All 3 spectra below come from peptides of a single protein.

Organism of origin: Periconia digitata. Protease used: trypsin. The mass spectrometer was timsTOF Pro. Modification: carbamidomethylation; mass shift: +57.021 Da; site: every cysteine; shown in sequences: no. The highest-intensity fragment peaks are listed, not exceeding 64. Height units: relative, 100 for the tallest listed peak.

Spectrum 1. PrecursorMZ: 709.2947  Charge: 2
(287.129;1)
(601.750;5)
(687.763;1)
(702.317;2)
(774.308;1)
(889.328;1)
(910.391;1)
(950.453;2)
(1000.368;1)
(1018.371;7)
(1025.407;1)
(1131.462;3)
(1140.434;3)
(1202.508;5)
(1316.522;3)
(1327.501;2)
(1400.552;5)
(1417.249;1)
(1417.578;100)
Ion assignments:
y6: 774.308
y7: 889.328
y8: 1018.371
y9: 1131.462
y10: 1202.508
y10 2+: 601.750
y11: 1316.522
b3: 287.129
b8: 910.391
b9: 1025.407
b10: 1140.434
y8-H2O: 1000.368
precursor: 1417.578
Sequence: TNALEDHEDDMK
ID confidence: 99%

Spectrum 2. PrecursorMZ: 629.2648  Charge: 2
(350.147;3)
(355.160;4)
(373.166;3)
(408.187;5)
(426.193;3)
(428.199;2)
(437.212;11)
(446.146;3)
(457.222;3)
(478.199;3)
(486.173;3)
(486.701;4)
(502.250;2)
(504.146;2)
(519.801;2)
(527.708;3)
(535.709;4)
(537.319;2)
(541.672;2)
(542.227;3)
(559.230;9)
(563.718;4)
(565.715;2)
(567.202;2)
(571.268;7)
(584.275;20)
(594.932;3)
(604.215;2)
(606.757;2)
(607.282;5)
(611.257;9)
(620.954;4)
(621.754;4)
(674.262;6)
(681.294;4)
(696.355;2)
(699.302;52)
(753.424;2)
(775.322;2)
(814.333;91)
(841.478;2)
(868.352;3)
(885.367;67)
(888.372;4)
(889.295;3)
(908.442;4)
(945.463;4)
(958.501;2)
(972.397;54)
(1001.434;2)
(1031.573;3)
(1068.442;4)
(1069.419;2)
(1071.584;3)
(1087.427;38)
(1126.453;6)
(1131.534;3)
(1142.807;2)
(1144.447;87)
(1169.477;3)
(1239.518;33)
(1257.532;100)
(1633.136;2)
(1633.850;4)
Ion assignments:
y3: 437.212
y4: 584.275
y5: 699.302
y6: 814.333
y7: 885.367
y8: 972.397
y8 2+: 486.701
y9: 1087.427
y10: 1144.447
b4: 373.166
b6: 559.230
b7: 674.262
y5-H2O: 681.294
y7-NH3: 868.352
y8-NH3 2+: 478.199
y9-H2O: 1069.419
y9-NH3 2+: 535.709
y10-H2O: 1126.453
y10-H2O 2+: 563.718
b4-H2O: 355.160
b5-H2O: 426.193
precursor: 1257.532
Sequence: LGDSADDFFDR
ID confidence: 99%

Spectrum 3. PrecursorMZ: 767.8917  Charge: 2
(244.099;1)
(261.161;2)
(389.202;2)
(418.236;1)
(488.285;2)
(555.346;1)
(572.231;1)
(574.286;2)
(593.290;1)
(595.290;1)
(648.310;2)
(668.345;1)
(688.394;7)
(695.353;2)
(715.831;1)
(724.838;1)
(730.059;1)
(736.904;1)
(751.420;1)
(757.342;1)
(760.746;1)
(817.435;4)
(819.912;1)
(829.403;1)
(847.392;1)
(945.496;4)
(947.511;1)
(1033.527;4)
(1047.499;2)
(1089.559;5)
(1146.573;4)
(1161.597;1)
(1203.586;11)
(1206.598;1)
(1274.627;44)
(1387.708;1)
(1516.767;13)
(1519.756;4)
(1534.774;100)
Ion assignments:
y4: 488.285
y6: 688.394
y7: 817.435
y8: 945.496
y10: 1089.559
y11: 1146.573
y12: 1203.586
y13: 1274.627
y14: 1387.708
b2: 261.161
b9: 847.392
b11: 1047.499
y12-H2O 2+: 593.290
precursor: 1534.774
Sequence: FIAGGGSQESIIEAR
ID confidence: 99%

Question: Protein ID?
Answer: Alpha-mannosidase (PDIGIT_LOCUS5178, A0A9W4UB66).

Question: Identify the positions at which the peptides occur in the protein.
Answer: FIAGGGSQESIIEAR (250-264), LGDSADDFFDR (529-539), TNALEDHEDDMK (1063-1074).

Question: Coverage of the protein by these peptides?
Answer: Residue count: 38 covered of 1103 total (3%).